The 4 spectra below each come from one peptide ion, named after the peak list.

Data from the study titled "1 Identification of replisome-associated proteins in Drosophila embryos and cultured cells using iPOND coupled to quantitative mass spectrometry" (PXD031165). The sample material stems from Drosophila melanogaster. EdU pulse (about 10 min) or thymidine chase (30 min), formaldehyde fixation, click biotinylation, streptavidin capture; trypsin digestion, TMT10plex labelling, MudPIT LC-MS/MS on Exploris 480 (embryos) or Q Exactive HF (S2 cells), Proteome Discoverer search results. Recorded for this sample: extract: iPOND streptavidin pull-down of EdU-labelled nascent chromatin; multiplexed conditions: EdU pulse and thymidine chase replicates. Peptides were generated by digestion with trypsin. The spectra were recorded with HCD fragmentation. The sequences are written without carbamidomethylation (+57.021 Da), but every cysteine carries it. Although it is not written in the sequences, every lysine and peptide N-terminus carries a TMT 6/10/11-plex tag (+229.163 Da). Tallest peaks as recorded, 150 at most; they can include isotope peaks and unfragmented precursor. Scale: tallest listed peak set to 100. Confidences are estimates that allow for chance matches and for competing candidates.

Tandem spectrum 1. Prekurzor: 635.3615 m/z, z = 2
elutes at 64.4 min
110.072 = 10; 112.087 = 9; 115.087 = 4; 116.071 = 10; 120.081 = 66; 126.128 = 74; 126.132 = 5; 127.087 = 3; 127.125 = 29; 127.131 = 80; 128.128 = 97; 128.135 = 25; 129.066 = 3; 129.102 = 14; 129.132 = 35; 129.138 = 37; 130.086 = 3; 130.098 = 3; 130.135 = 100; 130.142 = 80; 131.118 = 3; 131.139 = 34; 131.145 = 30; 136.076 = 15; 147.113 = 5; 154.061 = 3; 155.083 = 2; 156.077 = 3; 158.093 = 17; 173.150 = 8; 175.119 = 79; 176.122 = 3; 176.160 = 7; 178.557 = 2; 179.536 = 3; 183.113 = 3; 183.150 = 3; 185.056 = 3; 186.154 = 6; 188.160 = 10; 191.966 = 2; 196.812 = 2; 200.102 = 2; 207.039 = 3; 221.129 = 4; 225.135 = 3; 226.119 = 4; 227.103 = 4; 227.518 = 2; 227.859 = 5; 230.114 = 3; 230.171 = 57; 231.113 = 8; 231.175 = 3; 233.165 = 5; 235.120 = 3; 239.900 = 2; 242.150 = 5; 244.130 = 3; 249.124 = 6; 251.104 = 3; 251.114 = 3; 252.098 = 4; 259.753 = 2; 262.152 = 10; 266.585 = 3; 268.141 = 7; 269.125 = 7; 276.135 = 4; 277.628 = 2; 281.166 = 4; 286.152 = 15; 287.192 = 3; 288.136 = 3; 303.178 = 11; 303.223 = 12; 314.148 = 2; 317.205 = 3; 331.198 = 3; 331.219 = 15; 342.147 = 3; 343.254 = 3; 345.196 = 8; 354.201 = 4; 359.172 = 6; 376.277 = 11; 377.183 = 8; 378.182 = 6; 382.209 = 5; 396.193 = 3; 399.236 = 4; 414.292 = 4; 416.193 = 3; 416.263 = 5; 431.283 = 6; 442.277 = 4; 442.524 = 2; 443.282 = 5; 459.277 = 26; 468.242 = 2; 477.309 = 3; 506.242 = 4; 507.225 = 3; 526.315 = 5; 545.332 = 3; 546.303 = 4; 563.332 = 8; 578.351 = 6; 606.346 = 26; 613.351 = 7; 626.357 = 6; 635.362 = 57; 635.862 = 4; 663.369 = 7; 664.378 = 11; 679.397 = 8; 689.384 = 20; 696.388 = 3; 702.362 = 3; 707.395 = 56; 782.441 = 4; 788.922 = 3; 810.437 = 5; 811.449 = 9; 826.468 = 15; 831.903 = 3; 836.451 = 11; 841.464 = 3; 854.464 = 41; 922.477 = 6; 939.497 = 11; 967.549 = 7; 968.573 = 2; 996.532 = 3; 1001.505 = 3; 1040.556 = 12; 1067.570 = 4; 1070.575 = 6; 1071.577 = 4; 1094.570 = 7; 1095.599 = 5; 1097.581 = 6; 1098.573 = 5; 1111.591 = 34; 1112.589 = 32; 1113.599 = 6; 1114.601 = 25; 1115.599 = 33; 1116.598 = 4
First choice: TQFTFIQR
ID confidence: 0.99
Also possible: n/a
Fragment assignments: tag reporter 130.135 | tag reporter 128.128 | tag reporter 127.131 | tag reporter 130.142 | y1 175.119 | tag reporter 126.128 | immonium F 120.081 | intact tag 230.171 | prec(2+) 635.362 | b4 707.395 | b5 854.464 | tag reporter 129.138 | tag reporter 129.132 | tag reporter 131.139 | tag reporter 131.145 | tag reporter 127.125 | b2 459.277 | b3 606.346 | tag reporter 128.135 | b4-18 689.384 | y1-17 158.093 | b1 331.219 | a5 826.468 | y2-17 286.152 | a1 303.223 | y2 303.178 | y5 664.378 | b5-18 836.451 | y6 811.449 | immonium R-17 112.087 | a4 679.397 | int. FT-18 231.113 | y4 563.332 | int. QFT 377.183 | b6 967.549 | int. QFT-18 359.172 | a2 431.283 | int. FTF-18 378.182 | y7-17 922.477 | int. FT 249.124 | prec-18(2+) 626.357 | a3 578.351 | b7 1095.599 | y3 416.263 | tag reporter 126.132 | int. IQ 242.150 | y3-17 399.236 | prec(2+) 13C 635.862 | int. FT-28 221.129 | int. QF 276.135 | y4-17 546.303 | y1 13C 176.122 | intact tag 13C 231.175 | int. FTF 396.193

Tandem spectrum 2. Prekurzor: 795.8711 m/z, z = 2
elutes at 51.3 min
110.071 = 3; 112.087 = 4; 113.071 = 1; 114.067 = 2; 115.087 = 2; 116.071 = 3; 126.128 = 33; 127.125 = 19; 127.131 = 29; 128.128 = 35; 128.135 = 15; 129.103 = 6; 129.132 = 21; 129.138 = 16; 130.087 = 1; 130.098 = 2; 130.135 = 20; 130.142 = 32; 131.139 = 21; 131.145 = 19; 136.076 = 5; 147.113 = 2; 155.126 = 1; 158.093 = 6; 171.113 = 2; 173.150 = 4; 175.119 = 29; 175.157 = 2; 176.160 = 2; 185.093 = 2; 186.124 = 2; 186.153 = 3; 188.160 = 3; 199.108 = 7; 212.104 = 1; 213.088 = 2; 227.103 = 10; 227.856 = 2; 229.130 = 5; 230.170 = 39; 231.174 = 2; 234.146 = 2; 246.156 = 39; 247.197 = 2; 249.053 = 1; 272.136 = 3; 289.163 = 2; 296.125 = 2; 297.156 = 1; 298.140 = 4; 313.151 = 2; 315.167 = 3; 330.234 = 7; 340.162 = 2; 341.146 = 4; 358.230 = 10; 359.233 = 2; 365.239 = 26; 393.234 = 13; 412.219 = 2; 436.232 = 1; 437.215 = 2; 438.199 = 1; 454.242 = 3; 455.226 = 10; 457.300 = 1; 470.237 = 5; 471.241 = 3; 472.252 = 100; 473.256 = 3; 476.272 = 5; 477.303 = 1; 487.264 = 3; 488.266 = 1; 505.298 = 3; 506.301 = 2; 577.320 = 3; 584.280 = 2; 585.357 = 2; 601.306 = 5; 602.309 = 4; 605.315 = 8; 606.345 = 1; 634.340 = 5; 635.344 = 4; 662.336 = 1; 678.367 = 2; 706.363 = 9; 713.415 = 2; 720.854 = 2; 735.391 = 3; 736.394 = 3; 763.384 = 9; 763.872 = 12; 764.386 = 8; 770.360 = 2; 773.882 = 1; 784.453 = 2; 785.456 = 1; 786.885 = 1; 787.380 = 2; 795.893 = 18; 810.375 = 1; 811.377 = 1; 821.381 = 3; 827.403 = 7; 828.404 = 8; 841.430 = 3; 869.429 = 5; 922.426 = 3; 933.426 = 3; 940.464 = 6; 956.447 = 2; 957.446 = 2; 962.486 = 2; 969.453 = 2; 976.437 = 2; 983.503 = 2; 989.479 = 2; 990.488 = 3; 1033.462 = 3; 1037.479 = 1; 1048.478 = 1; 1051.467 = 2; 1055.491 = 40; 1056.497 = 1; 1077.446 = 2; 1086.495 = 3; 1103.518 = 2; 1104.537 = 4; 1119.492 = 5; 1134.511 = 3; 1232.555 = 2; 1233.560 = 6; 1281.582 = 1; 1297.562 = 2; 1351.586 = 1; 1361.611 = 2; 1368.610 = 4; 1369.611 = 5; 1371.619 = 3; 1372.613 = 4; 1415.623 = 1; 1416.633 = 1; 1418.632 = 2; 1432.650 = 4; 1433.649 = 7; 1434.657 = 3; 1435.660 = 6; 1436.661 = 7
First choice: YM[Oxidation]ETYADPEAR
ID confidence: 0.99
Also possible: n/a
Fragment assignments: y4 472.252 | b7-64 1055.491 | intact tag 230.170 | y2 246.156 | tag reporter 128.128 | tag reporter 126.128 | tag reporter 130.142 | tag reporter 127.131 | y1 175.119 | a1 365.239 | tag reporter 129.132 | tag reporter 131.139 | tag reporter 130.135 | tag reporter 127.125 | tag reporter 131.145 | tag reporter 129.138 | tag reporter 128.135 | b1 393.234 | prec-64(2+) 763.872 | int. PE 227.103 | y4-17 455.226 | b4-64 706.363 | b3-64 605.315 | int. PE-28 199.108 | b6-64 940.464 | y1-17 158.093 | b5-64 869.429 | y2-17 229.130 | b7 1119.492 | immonium Y 136.076 | b2-64 476.272 | int. PEA 298.140 | immonium R-17 112.087 | y7 821.381 | y9-18 1033.462 | y8 922.426 | y4 13C 473.256 | y10-64 1134.511 | b5 933.426 | y4-18 454.242 | y9 1051.467 | intact tag 13C 231.174 | b4 770.360 | int. DP-28 185.093 | int. DP 213.088 | b10 1416.633 | b7-64 13C 1056.497 | b9-64 1281.582

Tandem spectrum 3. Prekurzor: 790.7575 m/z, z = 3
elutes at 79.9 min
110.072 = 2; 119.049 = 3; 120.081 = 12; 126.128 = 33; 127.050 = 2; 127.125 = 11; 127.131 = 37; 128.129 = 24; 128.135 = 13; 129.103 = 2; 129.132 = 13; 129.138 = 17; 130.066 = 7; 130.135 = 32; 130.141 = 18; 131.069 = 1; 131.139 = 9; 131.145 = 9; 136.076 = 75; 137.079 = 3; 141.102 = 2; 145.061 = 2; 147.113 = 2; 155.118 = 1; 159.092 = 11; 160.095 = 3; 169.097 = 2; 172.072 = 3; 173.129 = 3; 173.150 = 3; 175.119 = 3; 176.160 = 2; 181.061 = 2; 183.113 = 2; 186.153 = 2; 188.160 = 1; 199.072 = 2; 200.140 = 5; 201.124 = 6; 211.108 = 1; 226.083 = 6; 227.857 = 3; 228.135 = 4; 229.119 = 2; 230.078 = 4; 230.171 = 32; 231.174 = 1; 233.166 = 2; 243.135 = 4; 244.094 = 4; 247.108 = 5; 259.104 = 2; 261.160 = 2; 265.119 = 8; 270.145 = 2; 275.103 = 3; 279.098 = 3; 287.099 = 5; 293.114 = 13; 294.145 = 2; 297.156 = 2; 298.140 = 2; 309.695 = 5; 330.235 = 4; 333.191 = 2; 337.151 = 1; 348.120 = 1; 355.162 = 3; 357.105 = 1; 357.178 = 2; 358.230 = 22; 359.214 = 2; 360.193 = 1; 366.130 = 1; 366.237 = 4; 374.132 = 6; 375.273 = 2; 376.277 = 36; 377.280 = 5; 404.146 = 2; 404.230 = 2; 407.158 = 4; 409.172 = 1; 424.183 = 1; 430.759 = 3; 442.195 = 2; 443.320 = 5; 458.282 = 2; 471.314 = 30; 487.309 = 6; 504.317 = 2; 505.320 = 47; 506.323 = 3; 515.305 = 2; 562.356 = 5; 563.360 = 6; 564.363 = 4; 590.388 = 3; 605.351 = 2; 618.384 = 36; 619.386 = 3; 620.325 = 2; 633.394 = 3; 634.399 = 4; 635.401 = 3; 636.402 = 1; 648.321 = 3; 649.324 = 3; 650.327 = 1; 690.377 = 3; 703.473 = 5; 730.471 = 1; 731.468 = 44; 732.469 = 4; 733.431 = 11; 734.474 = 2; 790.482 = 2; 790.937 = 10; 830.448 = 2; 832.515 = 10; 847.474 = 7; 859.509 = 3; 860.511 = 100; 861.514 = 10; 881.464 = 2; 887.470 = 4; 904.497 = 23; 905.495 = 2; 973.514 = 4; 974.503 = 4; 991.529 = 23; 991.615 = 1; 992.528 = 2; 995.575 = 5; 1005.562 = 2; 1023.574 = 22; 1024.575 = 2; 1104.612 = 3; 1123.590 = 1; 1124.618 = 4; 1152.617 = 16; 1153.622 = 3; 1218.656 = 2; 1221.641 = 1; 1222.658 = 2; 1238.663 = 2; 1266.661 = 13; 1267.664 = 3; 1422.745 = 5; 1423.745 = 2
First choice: QIFLEYENLSGNDIEK
ID confidence: 0.99
Also possible: n/a
Fragment assignments: b5 860.511 | immonium Y 136.076 | y2 505.320 | b4 731.468 | tag reporter 127.131 | y1 376.277 | b3 618.384 | tag reporter 126.128 | tag reporter 130.135 | intact tag 230.171 | b2 471.314 | tag reporter 128.129 | y7 991.529 | y6 904.497 | b1 358.230 | b6 1023.574 | tag reporter 130.141 | tag reporter 129.138 | b7 1152.617 | b8 1266.661 | tag reporter 128.135 | int. EY 293.114 | tag reporter 129.132 | immonium F 120.081 | y4 733.431 | tag reporter 127.125 | b5 13C 861.514 | a5 832.515 | tag reporter 131.139 | tag reporter 131.145 | int. EY-28 265.119 | y5 847.474 | int. LS 201.124 | int. EN-18 226.083 | int. SGND 374.132 | y2-18 487.309 | y1 13C 377.280 | int. GND 287.099 | a4 703.473 | a2 443.320 | int. NL-28 200.140 | a6 995.575 | int. LE 243.135 | int. EN 244.094 | a7 1124.618 | b4 13C 732.469 | int. YEN 407.158 | a1 330.235 | int. NL 228.135 | y6-17 887.470 | y7-17 974.503 | int. ND 230.078 | y7-18 973.514 | a3 590.388 | immonium Y 13C 137.079 | b8 13C 1267.664 | int. LS-28 173.129 | int. EY-18 275.103 | int. GN 172.072 | b7 13C 1153.622 | b3 13C 619.386 | y2 13C 506.323 | y8 1104.612 | y5-17 830.448 | int. IF 261.160 | int. LS-18 183.113 | int. SG 145.061 | y9 1218.656 | a8 1238.663 | b6 13C 1024.575 | y7 13C 992.528 | b6-18 1005.562 | int. SGN 259.104 | int. SG-18 127.050 | int. IF-28 233.166 | y6 13C 905.495 | int. DI 229.119 | int. ENL 357.178 | intact tag 13C 231.174

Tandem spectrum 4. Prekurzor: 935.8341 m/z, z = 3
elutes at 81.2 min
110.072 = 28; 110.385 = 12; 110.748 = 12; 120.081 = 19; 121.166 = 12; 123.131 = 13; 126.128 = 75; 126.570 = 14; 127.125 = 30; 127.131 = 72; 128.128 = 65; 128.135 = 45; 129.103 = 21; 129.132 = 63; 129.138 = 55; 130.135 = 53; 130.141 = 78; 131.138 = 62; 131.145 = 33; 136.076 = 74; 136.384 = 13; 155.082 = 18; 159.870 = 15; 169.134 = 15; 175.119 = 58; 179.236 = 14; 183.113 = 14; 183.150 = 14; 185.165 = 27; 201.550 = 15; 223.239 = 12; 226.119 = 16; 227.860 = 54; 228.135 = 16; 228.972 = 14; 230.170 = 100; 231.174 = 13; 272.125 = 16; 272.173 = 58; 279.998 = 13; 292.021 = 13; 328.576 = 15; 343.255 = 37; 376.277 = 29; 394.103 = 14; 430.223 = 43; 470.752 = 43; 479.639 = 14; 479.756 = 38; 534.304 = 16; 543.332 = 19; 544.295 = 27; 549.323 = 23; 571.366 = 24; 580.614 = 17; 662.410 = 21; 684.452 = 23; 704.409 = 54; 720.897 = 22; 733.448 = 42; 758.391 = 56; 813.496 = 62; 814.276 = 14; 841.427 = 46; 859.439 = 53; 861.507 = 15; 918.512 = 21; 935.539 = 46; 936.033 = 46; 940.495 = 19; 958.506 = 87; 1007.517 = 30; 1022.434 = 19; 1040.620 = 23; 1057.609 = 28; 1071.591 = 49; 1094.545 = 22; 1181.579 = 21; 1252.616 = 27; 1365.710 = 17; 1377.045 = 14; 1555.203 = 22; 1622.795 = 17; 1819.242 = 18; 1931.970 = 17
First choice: GEQVDTVIVGNVIASSSTDGIYVPR
ID confidence: 0.99
Also possible: n/a
Fragment assignments: intact tag 230.170 | b7 958.506 | tag reporter 130.141 | tag reporter 126.128 | immonium Y 136.076 | tag reporter 127.131 | tag reporter 128.128 | tag reporter 129.132 | tag reporter 131.138 | y2 272.173 | y1 175.119 | b5 758.391 | tag reporter 129.138 | y6 704.409 | b6 859.439 | tag reporter 130.135 | b8 1071.591 | b6-18 841.427 | tag reporter 128.135 | tag reporter 131.145 | y9 1007.517 | tag reporter 127.125 | y12 1252.616 | b3 544.295 | y10 1094.545 | y11 1181.579 | b7-18 940.495 | y13 1365.710 | y4 534.304 | intact tag 13C 231.174